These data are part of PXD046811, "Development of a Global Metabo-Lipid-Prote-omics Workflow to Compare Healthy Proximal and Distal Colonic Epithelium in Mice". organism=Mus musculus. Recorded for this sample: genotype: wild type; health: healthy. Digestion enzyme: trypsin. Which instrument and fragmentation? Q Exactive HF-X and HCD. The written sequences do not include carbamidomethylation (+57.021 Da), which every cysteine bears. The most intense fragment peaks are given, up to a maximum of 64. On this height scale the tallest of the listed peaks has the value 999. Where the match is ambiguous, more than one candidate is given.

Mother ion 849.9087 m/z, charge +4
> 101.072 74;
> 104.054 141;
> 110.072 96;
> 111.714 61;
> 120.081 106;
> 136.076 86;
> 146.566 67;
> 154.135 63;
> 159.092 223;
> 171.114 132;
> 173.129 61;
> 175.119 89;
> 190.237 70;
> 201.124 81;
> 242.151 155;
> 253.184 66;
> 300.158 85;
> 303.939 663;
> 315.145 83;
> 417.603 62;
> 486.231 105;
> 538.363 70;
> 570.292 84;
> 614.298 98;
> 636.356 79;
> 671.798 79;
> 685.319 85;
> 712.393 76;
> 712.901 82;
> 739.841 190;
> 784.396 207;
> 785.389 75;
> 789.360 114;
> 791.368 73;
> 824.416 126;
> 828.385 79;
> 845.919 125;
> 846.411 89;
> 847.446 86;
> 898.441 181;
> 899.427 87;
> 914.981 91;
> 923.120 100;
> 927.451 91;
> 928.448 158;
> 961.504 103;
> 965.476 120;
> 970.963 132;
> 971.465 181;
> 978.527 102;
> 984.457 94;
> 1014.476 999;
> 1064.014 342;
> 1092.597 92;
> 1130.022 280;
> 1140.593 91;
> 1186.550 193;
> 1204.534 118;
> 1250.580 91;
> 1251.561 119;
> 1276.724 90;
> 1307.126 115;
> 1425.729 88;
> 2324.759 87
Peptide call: LGEWQAVLQNMVSSYLVHHGYCSTATAFAR
Match confidence: 0.90
Chemical formula: C151H226N42O44S2
Protein match: Ran-binding protein 10 (Ranbp10, Q6VN19)
Location: 250-279
Protein's organism: Mus musculus
Precursor neutral mass: 3395.606 Da
Order not fixed by the main ion series: L1-G2, N10-M11, G20-Y21, S23-T24, A25-A29
Fragment assignments:
101.072: imm(Q)
104.054: imm(M)
110.072: imm(H)
120.081: imm(F)
136.076: imm(Y)
159.092: imm(W)
171.114: b2
175.119: y1
242.151: internal LQ
300.158: b3
315.145: internal WQ
486.231: b4
614.298: b5
636.356: y6
685.319: b6
739.841: y13++
784.396: b7
789.360: y14++
791.368: y21+++
824.416: y8
845.919: y15++
927.451: y16++
928.448: y25+++
970.963: y17++
971.465: y17++ isotope
984.457: y9
1014.476: y18++
1064.014: y19++
1186.550: y21++
1204.534: y11
1250.580: y22++
1307.126: y23++